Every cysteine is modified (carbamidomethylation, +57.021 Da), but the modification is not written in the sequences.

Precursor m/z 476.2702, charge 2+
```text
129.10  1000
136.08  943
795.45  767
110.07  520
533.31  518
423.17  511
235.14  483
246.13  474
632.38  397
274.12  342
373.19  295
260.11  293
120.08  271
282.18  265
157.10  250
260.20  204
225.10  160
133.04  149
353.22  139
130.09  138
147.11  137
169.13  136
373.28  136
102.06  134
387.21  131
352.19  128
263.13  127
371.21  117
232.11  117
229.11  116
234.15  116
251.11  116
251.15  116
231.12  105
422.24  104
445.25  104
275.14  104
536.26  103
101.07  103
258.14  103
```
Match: GVYVCLIK - 0.99
Mods: only the fixed ones; Formula: C44H74N10O11S; Calculated mass: 950.5259 Da; Intensity explained: 66%; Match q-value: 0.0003; Protein match: Nucleoporin 210 like (NUP210L, G1T214); Species: Oryctolagus cuniculus; Order not shown by the fragments: G1-V2
Peak annotations:
```text
129.10  1000 [a2]
136.08  943 [imm Y]
795.45  767 [y6]
110.07  520 [unknown]
533.31  518 [y4]
423.17  511 [internal YVC]
235.14  483 [unknown]
246.13  474 [internal CL-CO]
632.38  397 [y5]
274.12  342 [internal CL]
373.19  295 [internal VCL]
260.11  293 [internal VC]
120.08  271 [unknown]
282.18  265 [unknown]
157.10  250 [b2]
260.20  204 [y2]
225.10  160 [unknown]
133.04  149 [imm C(cam)]
353.22  139 [unknown]
130.09  138 [y1-NH3]
147.11  137 [y1]
169.13  136 [unknown]
373.28  136 [y3]
102.06  134 [unknown]
387.21  131 [internal CLI]
352.19  128 [unknown]
263.13  127 [unknown]
371.21  117 [unknown]
232.11  117 [internal VC-CO]
229.11  116 [unknown]
234.15  116 [unknown]
251.11  116 [unknown]
251.15  116 [unknown]
231.12  105 [unknown]
422.24  104 [unknown]
445.25  104 [unknown]
275.14  104 [unknown]
536.26  103 [internal YVCL]
101.07  103 [unknown]
258.14  103 [unknown]
```

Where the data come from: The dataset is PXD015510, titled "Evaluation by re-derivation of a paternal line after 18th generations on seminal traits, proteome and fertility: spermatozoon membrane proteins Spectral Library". The origin of the sample is Oryctolagus cuniculus cuniculus. Sample details: strain: paternal line R; material: spermatozoa. Digestion enzyme: trypsin. Mass spectrometer: TripleTOF 5600.